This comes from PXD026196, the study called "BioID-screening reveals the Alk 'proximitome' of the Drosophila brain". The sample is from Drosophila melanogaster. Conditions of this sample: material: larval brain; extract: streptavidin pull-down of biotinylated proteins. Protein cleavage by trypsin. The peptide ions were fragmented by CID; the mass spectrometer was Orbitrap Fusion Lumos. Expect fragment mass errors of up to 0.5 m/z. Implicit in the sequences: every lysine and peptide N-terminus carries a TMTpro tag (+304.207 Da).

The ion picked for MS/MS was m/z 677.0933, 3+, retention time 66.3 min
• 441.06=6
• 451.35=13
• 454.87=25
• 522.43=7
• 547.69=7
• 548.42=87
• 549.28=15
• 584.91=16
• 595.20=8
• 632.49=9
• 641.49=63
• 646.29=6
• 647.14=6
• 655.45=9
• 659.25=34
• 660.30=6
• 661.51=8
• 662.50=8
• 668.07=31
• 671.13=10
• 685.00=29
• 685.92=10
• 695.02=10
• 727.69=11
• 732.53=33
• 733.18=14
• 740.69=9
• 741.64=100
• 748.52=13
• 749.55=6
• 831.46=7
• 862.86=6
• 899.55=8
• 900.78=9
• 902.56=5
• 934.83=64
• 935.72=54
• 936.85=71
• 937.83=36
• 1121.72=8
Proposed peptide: GNKPYISLPK [very high, 99%]
Modifications: only the fixed ones
Precursor mass error: +1.3 ppm
From protein: Small ribosomal subunit protein eS4 (RpS4, P41042)
Position in protein: 231-240
Protein's organism: Drosophila melanogaster
Stretches of unproven order: G1-K3, P4-Y5
Fragment ions: b8^2 at 741.64, y2 at 548.42, b6^2 at 641.49, b8-H2O^2 at 732.53, b7^2 at 685.00, b3^2 at 454.87, b5^2 at 584.91, y2 M+1 at 549.28, y1 at 451.35, y4 at 748.52, p-H2O^3 at 671.13, b6-H2O^2 at 632.49, y7 at 1121.72, y3 at 661.51, y4 M+1 at 749.55